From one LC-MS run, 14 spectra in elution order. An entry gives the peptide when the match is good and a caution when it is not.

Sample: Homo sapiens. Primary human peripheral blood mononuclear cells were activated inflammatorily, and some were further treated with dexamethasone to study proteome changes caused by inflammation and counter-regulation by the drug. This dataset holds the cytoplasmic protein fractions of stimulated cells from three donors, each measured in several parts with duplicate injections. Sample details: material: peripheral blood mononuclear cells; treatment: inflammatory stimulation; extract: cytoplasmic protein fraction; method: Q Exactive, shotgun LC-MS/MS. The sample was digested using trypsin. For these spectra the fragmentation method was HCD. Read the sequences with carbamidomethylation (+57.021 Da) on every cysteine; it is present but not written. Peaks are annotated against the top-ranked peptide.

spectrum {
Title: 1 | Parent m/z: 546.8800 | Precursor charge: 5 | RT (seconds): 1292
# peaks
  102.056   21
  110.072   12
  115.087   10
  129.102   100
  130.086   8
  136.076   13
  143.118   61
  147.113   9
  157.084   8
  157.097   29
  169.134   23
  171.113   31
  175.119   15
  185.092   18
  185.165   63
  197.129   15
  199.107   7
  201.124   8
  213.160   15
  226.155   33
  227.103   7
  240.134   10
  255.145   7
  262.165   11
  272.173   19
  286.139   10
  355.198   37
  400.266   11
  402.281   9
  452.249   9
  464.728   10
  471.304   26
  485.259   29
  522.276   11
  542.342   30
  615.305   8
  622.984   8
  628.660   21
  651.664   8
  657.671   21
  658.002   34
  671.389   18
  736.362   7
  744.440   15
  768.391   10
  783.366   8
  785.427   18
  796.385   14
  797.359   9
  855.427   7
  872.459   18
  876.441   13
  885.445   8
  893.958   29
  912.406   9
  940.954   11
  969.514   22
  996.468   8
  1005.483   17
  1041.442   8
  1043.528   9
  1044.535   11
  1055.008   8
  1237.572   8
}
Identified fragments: y1+ +R = 175.12, y2+ +P = 272.17, y3+ +K = 400.27, y4+ +A = 471.30, y5+ +A = 542.34, y6+ +E = 671.39, y7+ +N = 785.43, y8+ +S = 872.46, y9+ +P = 969.51, y9++ = 485.26, y16++ = 876.44, y17++ +E = 940.95, y18++ +E = 1005.48, y19++ +V = 1055.01, b2+ +VA = 171.11, b14++ = 768.39, y2-NH3+ = 255.15, y8-NH3+ = 855.43, y18-H2O++ = 996.47, a2+ = 143.12, internal PKE = 355.20, internal PKEP = 452.25, imm. E = 102.06
Sequences that fit:
- VAPKEPVEETDRPSPEPSNEAAKPR, 0.99
Modified residues: none
Backbone bonds with an ion: 15 of 24
Observed mass: 2729.364 Da

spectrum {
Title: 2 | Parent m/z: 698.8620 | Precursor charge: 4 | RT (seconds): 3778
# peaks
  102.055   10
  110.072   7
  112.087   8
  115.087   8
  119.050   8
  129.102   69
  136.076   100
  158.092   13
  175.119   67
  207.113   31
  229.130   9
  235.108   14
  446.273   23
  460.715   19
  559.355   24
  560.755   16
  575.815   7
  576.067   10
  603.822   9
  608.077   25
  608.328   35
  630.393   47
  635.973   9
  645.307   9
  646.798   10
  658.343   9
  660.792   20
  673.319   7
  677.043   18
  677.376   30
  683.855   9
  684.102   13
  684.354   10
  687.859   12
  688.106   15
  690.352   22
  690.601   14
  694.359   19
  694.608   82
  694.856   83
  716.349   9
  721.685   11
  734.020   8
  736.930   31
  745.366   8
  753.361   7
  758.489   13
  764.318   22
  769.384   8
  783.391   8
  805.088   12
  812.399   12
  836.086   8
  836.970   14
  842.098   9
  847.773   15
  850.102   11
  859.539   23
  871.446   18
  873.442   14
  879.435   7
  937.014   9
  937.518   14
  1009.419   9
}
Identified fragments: y1+ +R = 175.12, y4+ +SLA = 446.27, y5+ +L = 559.36, y6+ +A = 630.39, y7+ +K = 758.49, y8+ +T = 859.54, y13++ = 736.93, y15++ +AE = 836.97, y17++ +AE = 937.01, y18+++ +R = 677.04, y21++++ +ERD = 608.08, b2+ +YA = 235.11, b6+ = 764.32, b7++ +R = 460.72, b9++ +AE = 560.76, b11++ +AE = 660.79, b16+++ = 645.31, b18+++ +TK = 721.69, b19+++ +A = 745.37, b23+++ = 873.44, y1-NH3+ = 158.09, y2-NH3+ = 229.13, a2+ = 207.11, parent-H2O++++ = 694.36, parent-NH3++++ = 694.61, imm. E = 102.06, imm. R-NH3 = 112.09, imm. Y = 136.08, y21++++ isotope = 608.33, y18+++ isotope = 677.38, parent-NH3++++ isotope = 694.86, y17++ isotope = 937.52
Sequences that fit:
- YAEERDRAEAEAREKETKALSLAR, 0.90
Modified residues: none
Backbone bonds with an ion: 12 of 23
Observed mass: 2791.419 Da

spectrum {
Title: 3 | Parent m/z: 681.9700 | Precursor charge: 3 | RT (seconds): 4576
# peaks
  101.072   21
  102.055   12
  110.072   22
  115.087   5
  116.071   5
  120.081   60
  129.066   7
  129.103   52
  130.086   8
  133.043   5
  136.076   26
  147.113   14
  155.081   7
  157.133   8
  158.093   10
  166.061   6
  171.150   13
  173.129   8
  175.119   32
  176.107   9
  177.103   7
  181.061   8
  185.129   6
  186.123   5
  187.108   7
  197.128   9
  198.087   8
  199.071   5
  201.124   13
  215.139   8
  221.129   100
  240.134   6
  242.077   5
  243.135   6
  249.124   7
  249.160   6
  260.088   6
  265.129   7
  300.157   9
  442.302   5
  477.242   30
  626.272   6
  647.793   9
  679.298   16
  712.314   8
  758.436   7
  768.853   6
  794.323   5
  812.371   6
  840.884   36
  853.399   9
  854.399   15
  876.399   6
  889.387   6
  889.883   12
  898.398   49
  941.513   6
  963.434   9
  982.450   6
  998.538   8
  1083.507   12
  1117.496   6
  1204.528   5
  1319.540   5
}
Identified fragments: y1+ +R = 175.12, y4+ +SSQ = 477.24, y6+ +SD = 679.30, y7+ +D = 794.32, y11++ = 647.79, y12++ +E = 712.31, y13++ +I = 768.85, y14++ +S = 812.37, y15++ +G = 840.88, y16++ +N[Deamidated] = 898.40, b2+ +TF = 249.12, y1-NH3+ = 158.09, y16-H2O++ = 889.39, y16-NH3++ = 889.88, a2+ = 221.13, internal SI-CO = 173.13, internal SI = 201.12, internal IE-CO = 215.14, internal N[Deamidated]GS-H2O = 242.08, internal IE = 243.14, internal N[Deamidated]GS = 260.09, imm. Q = 101.07, imm. E = 102.06, imm. F = 120.08, imm. C(cam) = 133.04
Sequences that fit:
- TFN[Deamidated]GSIELCRADSDSSQR, 0.99
Modified residues: deamidation on N3
Backbone bonds with an ion: 10 of 17
Observed mass: 2042.888 Da

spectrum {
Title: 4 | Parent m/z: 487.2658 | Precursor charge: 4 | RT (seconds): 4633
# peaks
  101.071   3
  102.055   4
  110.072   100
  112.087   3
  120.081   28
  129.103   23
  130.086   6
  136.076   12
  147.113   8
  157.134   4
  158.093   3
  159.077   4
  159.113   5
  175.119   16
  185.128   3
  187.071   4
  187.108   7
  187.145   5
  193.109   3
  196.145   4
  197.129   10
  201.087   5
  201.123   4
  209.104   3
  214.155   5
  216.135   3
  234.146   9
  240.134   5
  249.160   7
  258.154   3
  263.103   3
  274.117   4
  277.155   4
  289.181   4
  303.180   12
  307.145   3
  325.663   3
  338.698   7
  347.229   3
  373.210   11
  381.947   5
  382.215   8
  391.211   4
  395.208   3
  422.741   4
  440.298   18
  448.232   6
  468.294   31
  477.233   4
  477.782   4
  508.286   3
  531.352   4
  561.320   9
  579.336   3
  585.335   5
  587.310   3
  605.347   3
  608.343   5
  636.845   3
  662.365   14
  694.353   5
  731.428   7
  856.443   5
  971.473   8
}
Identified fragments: y1+ +R = 175.12, y3+ +CL = 448.23, y4+ +L = 561.32, y5+ +T = 662.37, y7+ +GH = 856.44, y8+ +N[Deamidated] = 971.47, y10+++ +VI = 395.21, b2+ +RT = 258.15, b4+ +PL = 468.29, b5+ +H = 605.35, b5++ = 303.18, b6++ +A = 338.70, b7++ +S = 382.22, y1-NH3+ = 158.09, y6-H2O++ = 391.21, y8-H2O++ = 477.23, b7-H2O++ = 373.21, b8-H2O++ = 422.74, a4+ = 440.30, internal AS = 159.08, internal SV-CO = 159.11, internal SV = 187.11, internal HA = 209.10, imm. H = 110.07, imm. R-NH3 = 112.09
Sequences that fit:
- RTPLHASVIN[Deamidated]GHTLCLR, 0.99
Modified residues: deamidation on N10
Backbone bonds with an ion: 11 of 16
Observed mass: 1945.034 Da

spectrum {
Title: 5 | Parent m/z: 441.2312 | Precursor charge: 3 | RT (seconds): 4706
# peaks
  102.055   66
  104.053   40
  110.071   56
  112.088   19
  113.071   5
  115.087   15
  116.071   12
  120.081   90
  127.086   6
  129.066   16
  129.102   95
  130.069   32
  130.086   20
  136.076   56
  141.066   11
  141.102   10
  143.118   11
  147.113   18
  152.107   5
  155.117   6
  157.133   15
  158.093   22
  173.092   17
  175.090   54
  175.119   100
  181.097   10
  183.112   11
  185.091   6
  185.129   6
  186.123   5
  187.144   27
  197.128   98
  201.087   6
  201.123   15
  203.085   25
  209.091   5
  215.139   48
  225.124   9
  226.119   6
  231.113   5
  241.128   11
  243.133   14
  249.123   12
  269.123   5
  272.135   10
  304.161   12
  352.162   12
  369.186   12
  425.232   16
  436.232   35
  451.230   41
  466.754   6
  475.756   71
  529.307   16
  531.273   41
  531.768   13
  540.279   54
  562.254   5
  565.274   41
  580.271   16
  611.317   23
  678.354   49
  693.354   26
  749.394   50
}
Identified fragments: y1+ +R = 175.12, y2+ +E = 304.16, y3+ +F = 451.23, y3++ = 226.12, y4+ +E = 580.27, y5+ +L = 693.35, y6++ +R = 425.23, y7++ +T = 475.76, y8++ +E = 540.28, b2+ +EL = 243.13, b7++ = 436.23, y1-NH3+ = 158.09, y7-H2O++ = 466.75, y8-H2O++ = 531.27, y8-NH3++ = 531.77, b2-H2O+ = 225.12, b5-H2O+ = 611.32, b9-H2O++ = 565.27, a1+ = 102.06, a2+ = 215.14, imm. R-NH3 = 112.09, imm. F = 120.08
Sequences that fit:
- ELETRLEFER, 0.99
Modified residues: none
Backbone bonds with an ion: 8 of 9
Observed mass: 1320.672 Da

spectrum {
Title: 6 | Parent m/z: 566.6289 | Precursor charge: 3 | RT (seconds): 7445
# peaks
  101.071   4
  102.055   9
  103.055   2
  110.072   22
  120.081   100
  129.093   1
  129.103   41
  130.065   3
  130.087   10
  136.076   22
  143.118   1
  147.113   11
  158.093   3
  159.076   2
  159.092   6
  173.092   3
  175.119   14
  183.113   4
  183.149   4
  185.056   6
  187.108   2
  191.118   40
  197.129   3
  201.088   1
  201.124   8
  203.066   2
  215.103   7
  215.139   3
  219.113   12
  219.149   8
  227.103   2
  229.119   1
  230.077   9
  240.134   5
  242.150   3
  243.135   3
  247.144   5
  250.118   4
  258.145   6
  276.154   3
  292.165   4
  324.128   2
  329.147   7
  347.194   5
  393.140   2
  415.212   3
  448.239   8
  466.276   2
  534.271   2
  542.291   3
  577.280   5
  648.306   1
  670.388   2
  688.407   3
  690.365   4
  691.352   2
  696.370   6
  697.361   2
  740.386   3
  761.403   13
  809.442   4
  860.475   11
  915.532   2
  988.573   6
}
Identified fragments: y1+ +K = 147.11, y2+ +E = 276.15, y3+ +A = 347.19, y4+ +T = 448.24, y5+ +E = 577.28, y6+ +L = 690.37, y7+ +A = 761.40, y8+ +V = 860.48, y9+ +K = 988.57, y13++ = 740.39, b2+ +AF = 219.11, y1-H2O+ = 129.10, y1-NH3+ = 130.09, y2-H2O+ = 258.15, a2+ = 191.12, internal TA = 173.09, internal VD-CO = 187.11, internal AE = 201.09, internal VD = 215.10, internal LE-CO = 215.14, internal FV-CO = 219.15, internal DN = 230.08, internal LE = 243.14, internal FV = 247.14, internal YK = 292.17, internal VDN = 329.15, internal DNY = 393.14, imm. E = 102.06, imm. F = 120.08, imm. Y = 136.08
Sequences that fit:
- AFVDNYKVALETAEK, 0.99
Modified residues: none
Backbone bonds with an ion: 10 of 14
Observed mass: 1696.865 Da

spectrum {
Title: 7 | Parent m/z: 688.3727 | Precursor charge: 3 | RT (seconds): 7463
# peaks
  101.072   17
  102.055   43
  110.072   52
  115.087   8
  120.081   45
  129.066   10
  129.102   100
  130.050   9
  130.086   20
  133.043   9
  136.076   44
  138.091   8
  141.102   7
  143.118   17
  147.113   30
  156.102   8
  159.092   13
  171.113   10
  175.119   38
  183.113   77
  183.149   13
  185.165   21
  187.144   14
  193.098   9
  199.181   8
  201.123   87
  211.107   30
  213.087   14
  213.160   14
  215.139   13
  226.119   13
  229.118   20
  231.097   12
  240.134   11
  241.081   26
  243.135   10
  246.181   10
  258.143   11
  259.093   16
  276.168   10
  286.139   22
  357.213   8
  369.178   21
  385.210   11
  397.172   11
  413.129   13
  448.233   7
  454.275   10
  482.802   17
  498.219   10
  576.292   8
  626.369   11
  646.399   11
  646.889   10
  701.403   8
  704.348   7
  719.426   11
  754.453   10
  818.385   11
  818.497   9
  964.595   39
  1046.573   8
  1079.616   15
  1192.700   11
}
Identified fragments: y1+ +K = 147.11, y2+ +V = 246.18, y4+ +HA = 454.28, y6+ +AT = 626.37, y7+ +K = 754.45, y9+ +PL = 964.60, y9++ = 482.80, y10+ +D = 1079.62, y11+ +L = 1192.70, y12++ +V = 646.40, b2+ +EV = 229.12, y1-H2O+ = 129.10, y1-NH3+ = 130.09, b2-H2O+ = 211.11, a1+ = 102.06, a2+ = 201.12, internal N[Deamidated]GI = 286.14, internal N[Deamidated]GIV = 385.21, imm. H = 110.07
Sequences that fit:
- EVEEN[Deamidated]GIVLDPLKATHAVK, 0.99
Modified residues: deamidation on N5
Backbone bonds with an ion: 10 of 18
Observed mass: 2062.096 Da

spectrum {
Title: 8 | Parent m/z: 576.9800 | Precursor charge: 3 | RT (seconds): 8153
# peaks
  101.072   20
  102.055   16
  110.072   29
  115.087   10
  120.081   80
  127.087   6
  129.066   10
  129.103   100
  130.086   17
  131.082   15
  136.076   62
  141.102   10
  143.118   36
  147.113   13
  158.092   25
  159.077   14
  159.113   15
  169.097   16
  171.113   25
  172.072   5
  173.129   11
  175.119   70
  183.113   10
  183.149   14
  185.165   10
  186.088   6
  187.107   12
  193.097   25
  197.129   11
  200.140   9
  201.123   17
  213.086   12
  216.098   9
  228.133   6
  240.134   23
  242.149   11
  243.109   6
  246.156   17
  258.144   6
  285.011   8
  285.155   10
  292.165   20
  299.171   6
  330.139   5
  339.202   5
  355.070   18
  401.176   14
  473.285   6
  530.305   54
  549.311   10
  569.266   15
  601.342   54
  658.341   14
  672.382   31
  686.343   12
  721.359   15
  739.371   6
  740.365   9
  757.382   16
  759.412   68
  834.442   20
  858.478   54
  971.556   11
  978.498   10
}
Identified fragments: y1+ +R = 175.12, y2+ +A = 246.16, y4+ +NI = 473.29, y5+ +G = 530.31, y6+ +A = 601.34, y7+ +A = 672.38, y8+ +S = 759.41, y9+ +V = 858.48, y10+ +I = 971.56, b2+ +VA = 171.11, b3+ +S = 258.14, b7+ = 686.34, b8+ +A = 757.38, y1-NH3+ = 158.09, b3-H2O+ = 240.13, b4-H2O+ = 339.20, b8-H2O+ = 739.37, b8-NH3+ = 740.37, a2+ = 143.12, internal AG = 129.07, internal AS-CO = 131.08, internal AS = 159.08, internal SV-CO = 159.11, internal SV-H2O = 169.10, internal GN = 172.07, internal NA = 186.09, internal SV = 187.11, internal NI-CO = 200.14, internal SQ = 216.10, internal NI = 228.13, internal QN = 243.11, internal GNI = 285.16, internal NAI = 299.17, internal SQN = 330.14, internal SQNA = 401.18, imm. Q = 101.07
Sequences that fit:
- VASVSQNAIVSAAGNIAR via the M+1 peak, 0.70
- VASVSQN[Deamidated]AIVSAAGNIAR, 0.15
Observed mass: 1727.918 Da (M+1 peak)

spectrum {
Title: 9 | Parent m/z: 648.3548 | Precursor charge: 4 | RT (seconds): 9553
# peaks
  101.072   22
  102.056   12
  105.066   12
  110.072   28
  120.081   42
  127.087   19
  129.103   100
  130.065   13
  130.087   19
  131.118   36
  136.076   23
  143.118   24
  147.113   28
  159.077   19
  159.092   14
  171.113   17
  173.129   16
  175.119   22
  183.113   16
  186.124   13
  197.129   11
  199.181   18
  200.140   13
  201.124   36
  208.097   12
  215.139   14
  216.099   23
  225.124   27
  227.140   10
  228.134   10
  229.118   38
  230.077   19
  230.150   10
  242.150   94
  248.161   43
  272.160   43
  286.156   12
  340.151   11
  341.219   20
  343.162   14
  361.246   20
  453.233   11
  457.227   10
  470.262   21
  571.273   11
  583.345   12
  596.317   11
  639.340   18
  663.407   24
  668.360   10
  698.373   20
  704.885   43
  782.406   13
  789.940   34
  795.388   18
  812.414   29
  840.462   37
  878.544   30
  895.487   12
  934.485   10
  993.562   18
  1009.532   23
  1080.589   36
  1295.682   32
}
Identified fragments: y1+ +K = 147.11, y2+ +T = 248.16, y3+ +L = 361.25, y6+ +SSK = 663.41, y9+ +DSK = 993.56, y10+ +S = 1080.59, y12+ +SQ = 1295.68, y13++ +L = 704.89, y15++ +GL = 789.94, y16++ +T = 840.46, b2+ +LQ = 242.15, b3+ +V = 341.22, b4+ +E = 470.26, b5+ +L = 583.35, b6+ +D = 698.37, b7+ +N = 812.41, y1-H2O+ = 129.10, y1-NH3+ = 130.09, y2-H2O+ = 230.15, y11-NH3++ = 596.32, y12-H2O++ = 639.34, b2-NH3+ = 225.12, b4-NH3+ = 453.23, b7-NH3+ = 795.39, internal GL-CO = 143.12, internal TG = 159.08, internal GL = 171.11, internal VT-CO = 173.13, internal VT-H2O = 183.11, internal LT-H2O = 197.13, internal QV-CO = 200.14, internal VT = 201.12, internal LT = 215.14, internal SQ = 216.10, internal QV = 228.13, internal VE = 229.12, internal DN = 230.08, internal TGL = 272.16, internal LDN = 343.16, internal VELD = 457.23, imm. Q = 101.07, imm. E = 102.06
Sequences that fit:
- LQVELDNVTGLLSQSDSKSSKLTK, 0.99
Modified residues: none
Backbone bonds with an ion: 16 of 23
Observed mass: 2589.390 Da

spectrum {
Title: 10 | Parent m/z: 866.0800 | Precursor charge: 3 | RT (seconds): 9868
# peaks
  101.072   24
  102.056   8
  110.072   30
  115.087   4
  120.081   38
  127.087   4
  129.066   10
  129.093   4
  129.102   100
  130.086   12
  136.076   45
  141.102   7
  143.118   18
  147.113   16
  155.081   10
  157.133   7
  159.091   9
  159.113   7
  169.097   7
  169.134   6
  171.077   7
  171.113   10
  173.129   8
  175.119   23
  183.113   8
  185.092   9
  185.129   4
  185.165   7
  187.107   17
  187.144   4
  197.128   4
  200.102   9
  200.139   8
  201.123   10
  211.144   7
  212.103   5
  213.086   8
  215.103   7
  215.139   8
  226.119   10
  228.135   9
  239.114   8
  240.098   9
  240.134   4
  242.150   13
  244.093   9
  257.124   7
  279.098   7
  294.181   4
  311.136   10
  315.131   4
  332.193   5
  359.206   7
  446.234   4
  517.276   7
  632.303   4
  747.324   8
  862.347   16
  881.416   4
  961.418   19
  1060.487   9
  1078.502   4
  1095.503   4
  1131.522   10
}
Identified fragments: y1+ +K = 147.11, y3+ +NA = 332.19, y4+ +N = 446.23, y5+ +A = 517.28, y6+ +D = 632.30, y7+ +D = 747.32, y8+ +D = 862.35, y9+ +V = 961.42, y10+ +V = 1060.49, y11+ +A = 1131.52, b2+ +DV = 215.10, b9+ = 1095.50, y1-H2O+ = 129.10, y1-NH3+ = 130.09, y2-H2O+ = 200.14, y2-NH3+ = 201.12, b9-NH3+ = 1078.50, a2+ = 187.11, internal DQA = 315.13, imm. Q = 101.07, imm. F = 120.08, imm. Y = 136.08
Sequences that fit:
- DVKQFYDQALQQAVVDDDANNAK via the M+1 peak, 0.55
- DVKQFYDQALQ[Deamidated]QAVVDDDANNAK, 0.20
- DVKQFYDQALQQ[Deamidated]AVVDDDANNAK, 0.15
Observed mass: 2595.218 Da (M+1 peak)

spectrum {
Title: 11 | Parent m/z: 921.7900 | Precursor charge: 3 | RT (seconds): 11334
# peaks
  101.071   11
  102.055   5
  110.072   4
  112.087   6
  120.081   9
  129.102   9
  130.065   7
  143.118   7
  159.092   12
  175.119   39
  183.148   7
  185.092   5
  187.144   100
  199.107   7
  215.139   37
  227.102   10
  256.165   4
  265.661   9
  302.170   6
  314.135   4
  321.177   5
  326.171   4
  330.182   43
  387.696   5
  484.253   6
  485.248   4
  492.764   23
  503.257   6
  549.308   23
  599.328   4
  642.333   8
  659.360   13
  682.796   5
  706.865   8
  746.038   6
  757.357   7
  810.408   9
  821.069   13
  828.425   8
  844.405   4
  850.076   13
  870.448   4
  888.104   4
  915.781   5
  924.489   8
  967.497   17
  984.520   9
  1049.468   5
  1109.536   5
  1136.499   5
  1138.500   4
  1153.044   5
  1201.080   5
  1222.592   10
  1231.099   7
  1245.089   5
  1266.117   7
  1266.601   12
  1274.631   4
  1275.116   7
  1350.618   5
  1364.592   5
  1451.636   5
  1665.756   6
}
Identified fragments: y1+ +R = 175.12, y4++ +AQR = 265.66, y5+ +E = 659.36, y5++ = 330.18, y6++ +D = 387.70, y8+ +PL = 984.52, y8++ = 492.76, y9++ +L = 549.31, y11++ +WE = 706.87, y19++ = 1231.10, y19+++ = 821.07, y20+++ +S = 850.08, b2+ +TL = 215.14, b3+ +S = 302.17, b13+ = 1665.76, y5-NH3+ = 642.33, y5-H2O++ = 321.18, y6-NH3+ = 757.36, y7-NH3+ = 870.45, y8-NH3+ = 967.50, y8-NH3++ = 484.25, y17-NH3++ = 1109.54, y19-NH3++ = 1222.59, a2+ = 187.14, parent-NH3+++ = 915.78, internal SP = 185.09, internal PE-CO = 199.11, internal PE = 227.10, internal SPE = 314.14, internal PLD = 326.17, internal EAQR = 485.25, imm. Q = 101.07, imm. E = 102.06, imm. R-NH3 = 112.09, imm. F = 120.08, imm. W = 159.09
Sequences that fit:
- TLSPEFNERFEWELPLDEAQRR via the M+1 peak, 0.90
Modified residues: none
Backbone bonds with an ion: 9 of 21
Observed mass: 2762.348 Da (M+1 peak)

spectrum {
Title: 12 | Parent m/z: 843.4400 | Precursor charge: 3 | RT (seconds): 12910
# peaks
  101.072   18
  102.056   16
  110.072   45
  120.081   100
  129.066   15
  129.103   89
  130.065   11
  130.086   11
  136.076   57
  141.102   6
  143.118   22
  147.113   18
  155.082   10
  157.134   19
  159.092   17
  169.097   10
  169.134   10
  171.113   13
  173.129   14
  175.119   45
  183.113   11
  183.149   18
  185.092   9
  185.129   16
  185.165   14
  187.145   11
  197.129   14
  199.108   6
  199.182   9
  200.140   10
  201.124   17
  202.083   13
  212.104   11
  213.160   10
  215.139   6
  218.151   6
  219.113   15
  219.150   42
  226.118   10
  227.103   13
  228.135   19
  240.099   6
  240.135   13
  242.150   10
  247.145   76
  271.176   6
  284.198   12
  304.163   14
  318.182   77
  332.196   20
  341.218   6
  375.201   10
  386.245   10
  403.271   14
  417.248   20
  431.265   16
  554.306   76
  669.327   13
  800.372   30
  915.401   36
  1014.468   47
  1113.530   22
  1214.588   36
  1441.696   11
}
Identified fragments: y1+ +R = 175.12, y2+ +E = 304.16, y3+ +I = 417.25, y4+ +H = 554.31, y5+ +D = 669.33, y6+ +M = 800.37, y7+ +D = 915.40, y8+ +V = 1014.47, y9+ +V = 1113.53, y10+ +T = 1214.59, y13+ +GGL = 1441.70, b2+ +VF = 247.15, b3+ +A = 318.18, b4+ +L = 431.27, a2+ = 219.15, a4+ = 403.27, internal GA-CO = 101.07, internal GA = 129.07, internal GL-CO = 143.12, internal AL-CO = 157.13, internal GL = 171.11, internal TV-CO = 173.13, internal TV-H2O = 183.11, internal AL = 185.13, internal LV-CO = 185.17, internal LT-CO = 187.15, internal LT-H2O = 197.13, internal TV = 201.12, internal NS = 202.08, internal LV = 213.16, internal LT = 215.14, internal FA = 219.11, internal GLG = 228.14, internal LGA = 242.15, internal ALV = 284.20, internal FAL = 332.20, internal ALVG = 341.22, imm. E = 102.06, imm. H = 110.07, imm. F = 120.08
Sequences that fit:
- VFALVGLGAGNSGGLTVVDMDHIER via the M+1 peak, 0.90
Modified residues: none
Backbone bonds with an ion: 14 of 24
Observed mass: 2527.298 Da (M+1 peak)

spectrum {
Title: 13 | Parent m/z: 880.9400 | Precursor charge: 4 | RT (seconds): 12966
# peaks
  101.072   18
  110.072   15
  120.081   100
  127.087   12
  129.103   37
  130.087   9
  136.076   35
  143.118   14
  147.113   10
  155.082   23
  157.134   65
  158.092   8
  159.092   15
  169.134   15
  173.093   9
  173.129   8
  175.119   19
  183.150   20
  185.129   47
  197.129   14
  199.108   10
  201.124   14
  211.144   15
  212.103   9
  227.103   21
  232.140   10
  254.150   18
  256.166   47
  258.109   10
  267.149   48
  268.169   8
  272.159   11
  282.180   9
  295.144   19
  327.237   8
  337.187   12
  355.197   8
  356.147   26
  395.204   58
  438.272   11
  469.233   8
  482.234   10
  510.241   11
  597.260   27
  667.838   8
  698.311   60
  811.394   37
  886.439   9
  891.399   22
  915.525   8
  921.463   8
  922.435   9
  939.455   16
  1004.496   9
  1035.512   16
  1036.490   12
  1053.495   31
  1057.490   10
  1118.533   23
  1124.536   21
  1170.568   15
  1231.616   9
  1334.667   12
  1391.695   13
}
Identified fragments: y1+ +R = 175.12, y2+ +G = 232.14, y3+ +Y = 395.20, y5+ +SD = 597.26, y6+ +T = 698.31, y7+ +L = 811.39, y8+ +Q = 939.46, y9+ +N = 1053.50, y10+ +A = 1124.54, y12+ +PL = 1334.67, y12++ = 667.84, y13+ +G = 1391.70, b2+ +AI = 185.13, b3+ +A = 256.17, y1-NH3+ = 158.09, y8-NH3+ = 922.44, y17-H2O++ = 921.46, b5-H2O+ = 438.27, a2+ = 157.13, internal GP-CO = 127.09, internal GP = 155.08, internal VT-CO = 173.13, internal PL-CO = 183.15, internal PE-CO = 199.11, internal VT = 201.12, internal PL = 211.14, internal PE = 227.10, internal AVT-H2O = 254.15, internal QE = 258.11, internal AVT = 272.16, internal PLA = 282.18, internal PEE = 356.15, internal PEEL = 469.23, imm. Q = 101.07, imm. Y = 136.08
Sequences that fit:
- AIAVTVQEMVTKSN[Deamidated]TSPEELGPLANQLTSDYGR, 0.50
- AIAVTVQ[Deamidated]EMVTKSNTSPEELGPLANQLTSDYGR, 0.30
Observed mass: 3519.731 Da

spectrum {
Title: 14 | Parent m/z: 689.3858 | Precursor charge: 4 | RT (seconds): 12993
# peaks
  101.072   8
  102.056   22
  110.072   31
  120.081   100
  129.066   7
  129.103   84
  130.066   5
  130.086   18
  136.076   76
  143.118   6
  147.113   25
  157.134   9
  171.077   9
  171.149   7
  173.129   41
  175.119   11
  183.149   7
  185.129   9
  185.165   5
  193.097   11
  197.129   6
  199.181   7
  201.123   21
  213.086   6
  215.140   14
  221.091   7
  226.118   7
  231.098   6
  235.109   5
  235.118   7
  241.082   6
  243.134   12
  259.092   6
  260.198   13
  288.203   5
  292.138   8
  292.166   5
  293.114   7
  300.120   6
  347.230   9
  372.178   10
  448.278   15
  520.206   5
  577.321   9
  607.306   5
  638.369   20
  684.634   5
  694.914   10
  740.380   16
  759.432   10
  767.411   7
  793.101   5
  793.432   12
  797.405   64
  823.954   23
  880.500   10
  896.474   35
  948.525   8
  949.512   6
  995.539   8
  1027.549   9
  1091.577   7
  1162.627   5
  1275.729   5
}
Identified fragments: y1+ +K = 147.11, y2+ +L = 260.20, y3+ +S = 347.23, y4+ +T = 448.28, y5+ +E = 577.32, y6+ +Y = 740.38, y7+ +G = 797.41, y8+ +V = 896.47, y9+ +V = 995.54, b2+ +SL = 201.12, b5+ +YKD = 607.31, b11+ = 1275.73, b11++ = 638.37, b12++ +I = 694.91, b13++ +E = 759.43, b14++ +E = 823.95, b15++ +L = 880.50, y1-H2O+ = 129.10, y1-NH3+ = 130.09, a2+ = 173.13, internal AI-CO = 157.13, internal AI = 185.13, internal GY-CO = 193.10, internal ET-H2O = 213.09, internal IE-CO = 215.14, internal GY = 221.09, internal ET = 231.10, internal EE-H2O = 241.08, internal IE = 243.13, internal EE = 259.09, internal YK = 292.17, internal YE = 293.11, internal IEE = 372.18, imm. E = 102.06, imm. Y = 136.08
Sequences that fit:
- SLYKDKEKVAIIEELVVGYETSLK, 0.99
Modified residues: none
Backbone bonds with an ion: 15 of 23
Observed mass: 2753.514 Da